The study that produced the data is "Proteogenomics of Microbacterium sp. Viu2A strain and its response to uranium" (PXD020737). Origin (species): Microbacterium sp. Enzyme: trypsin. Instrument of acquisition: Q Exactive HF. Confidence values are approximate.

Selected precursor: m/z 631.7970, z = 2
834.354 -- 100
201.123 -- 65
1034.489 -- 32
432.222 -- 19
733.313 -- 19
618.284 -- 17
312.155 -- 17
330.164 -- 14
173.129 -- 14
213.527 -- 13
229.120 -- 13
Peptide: EVTVTDADGAER (prob. 99%)
Modified residues: none
Chemical formula: C50H83N15O23
Calculated mass: 1261.5786 Da
Matched intensity: 92%
Backbone bonds with an ion: 6 of 11
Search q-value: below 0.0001
Order taken from the database: E1-V2, A7-D8, G9-R12
Fragment ions: a2 = 201.123 | b2 = 229.120 | b3-18 = 312.155 | b3 = 330.164 | y4 = 432.222 | y6 = 618.284 | y7 = 733.313 | y8 = 834.354 | y10 = 1034.489